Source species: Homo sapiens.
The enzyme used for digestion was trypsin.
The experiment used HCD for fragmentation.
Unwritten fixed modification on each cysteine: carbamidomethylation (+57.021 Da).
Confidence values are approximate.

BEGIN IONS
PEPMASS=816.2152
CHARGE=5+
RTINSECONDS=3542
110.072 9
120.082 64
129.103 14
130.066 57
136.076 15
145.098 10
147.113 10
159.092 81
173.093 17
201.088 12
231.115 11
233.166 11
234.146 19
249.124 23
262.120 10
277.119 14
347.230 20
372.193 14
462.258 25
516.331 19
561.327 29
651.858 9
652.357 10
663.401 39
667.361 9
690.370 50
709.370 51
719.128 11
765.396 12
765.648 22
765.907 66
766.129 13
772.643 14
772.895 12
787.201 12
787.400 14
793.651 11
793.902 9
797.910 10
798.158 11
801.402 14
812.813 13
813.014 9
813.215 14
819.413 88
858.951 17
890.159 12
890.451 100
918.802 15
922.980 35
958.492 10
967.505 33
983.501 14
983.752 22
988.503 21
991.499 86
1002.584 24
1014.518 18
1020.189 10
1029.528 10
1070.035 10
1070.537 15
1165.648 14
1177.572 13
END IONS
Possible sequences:
1. RFVIFPIEYHDIWQMYKKAEASFWTAEEVDLSK (high, 99%)
Chemical formula: C193H278N44O52S
Calculated mass: 4076.0182 Da
Mass error: +5.2 ppm
Matched intensity: 71%
Protein: Ribonucleoside-diphosphate reductase subunit M2 (RRM2, P31350)
Position in protein: 79-111
Organism: Homo sapiens
Precursor neutral mass: 4076.040 Da
Residues whose order the peaks leave open: R1-I4, P6-E8, K17-F23
Assignments: 147.113 -> y1, 234.146 -> y2, 347.230 -> y3, 462.258 -> y4, 561.327 -> y5, 690.370 -> y6, 819.413 -> y7, 890.451 -> y8, 991.499 -> y9, 1177.572 -> y10, 516.331 -> b4, 663.401 -> b5, 1002.584 -> b8, 1165.648 -> b9, 651.858 -> b10++, 709.370 -> b11++, 765.907 -> b12++, 858.951 -> b13++, 922.980 -> b14++, 988.503 -> b15++, 1070.035 -> b16++, 1029.528 -> b24+++, 129.103 -> y1-H2O, 801.402 -> y7-H2O, 812.813 -> precursor-NH3^5, 145.098 -> internal-TA-CO, 173.093 -> internal-TA, 201.088 -> internal-AE, 110.072 -> imm. H, 120.082 -> imm. F, 136.076 -> imm. Y, 159.092 -> imm. W, 652.357 -> b10++ isotope, 813.014 -> precursor-NH3^5 isotope, 813.215 -> precursor-NH3^5 2nd isotope, 1070.537 -> b16++ isotope